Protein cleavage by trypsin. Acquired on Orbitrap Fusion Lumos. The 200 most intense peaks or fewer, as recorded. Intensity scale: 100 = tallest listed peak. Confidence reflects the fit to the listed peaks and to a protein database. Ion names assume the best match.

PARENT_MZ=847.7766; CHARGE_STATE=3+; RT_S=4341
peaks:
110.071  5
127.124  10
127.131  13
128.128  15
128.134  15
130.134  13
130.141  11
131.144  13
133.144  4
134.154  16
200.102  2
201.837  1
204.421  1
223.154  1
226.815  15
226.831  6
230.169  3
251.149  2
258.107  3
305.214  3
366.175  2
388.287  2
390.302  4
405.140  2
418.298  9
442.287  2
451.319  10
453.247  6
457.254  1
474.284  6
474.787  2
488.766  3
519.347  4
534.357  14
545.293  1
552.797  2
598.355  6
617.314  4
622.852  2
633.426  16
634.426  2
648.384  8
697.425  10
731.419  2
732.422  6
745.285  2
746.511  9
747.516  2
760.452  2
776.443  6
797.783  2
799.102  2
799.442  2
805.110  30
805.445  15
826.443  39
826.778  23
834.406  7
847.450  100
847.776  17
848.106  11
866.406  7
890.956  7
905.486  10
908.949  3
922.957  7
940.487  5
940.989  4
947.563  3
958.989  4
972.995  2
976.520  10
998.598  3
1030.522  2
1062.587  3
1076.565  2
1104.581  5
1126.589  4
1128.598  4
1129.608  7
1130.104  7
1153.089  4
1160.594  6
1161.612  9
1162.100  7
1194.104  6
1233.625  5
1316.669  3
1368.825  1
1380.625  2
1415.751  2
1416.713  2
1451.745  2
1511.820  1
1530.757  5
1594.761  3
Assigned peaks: y1 +K[+304.2071] at 451.32, y2 +M[+15.9949] at 598.36, y3 +V at 697.43, y5 +HL at 947.56, y5(2+) at 474.28, y6 +D at 1062.59, b1 +[+304.2071]-I at 418.30, b2 +T at 519.35, b3 +E at 648.38, b4 +Q at 776.44, b5 +E at 905.49, b6 +A at 976.52, b7 +Q at 1104.58, b8 +E at 1233.63, b11 +M[+15.9949]VD at 1594.76, b12(2+) +H at 866.41, b13(2+) +L at 922.96, y2-64 at 534.36, y3-64 at 633.43, y4-64 at 746.51, y5-64(2+) at 442.29, y6-64 at 998.60, b9-64 at 1316.67, b11-64 at 1530.76, a1 at 390.30, precursor-64(3+) at 826.44, precursor(3+) at 847.78, DHL internal at 366.18, QEM[+15.9949] internal at 405.14, imm(H) at 110.07, whole tag at 305.21, reporter at 127.12, reporter at 127.13, reporter at 128.13, reporter at 128.13, reporter at 130.13, reporter at 130.14, reporter at 131.14, reporter at 133.14, reporter at 134.15, y5(2+) 13C at 474.79, y3-64 13C at 634.43, y4-64 13C at 747.52, precursor-64(3+) 13C at 826.78, precursor(3+) 13C at 848.11
Shortlist:
#1 [+304.2071]-ITEQEAQEM[+15.9949]VDHLVM[+15.9949]K[+304.2071]: high
Bond coverage: 14 of 15
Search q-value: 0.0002
Observed mass: 2540.308 Da
Residues the ladder does not order: M9-V10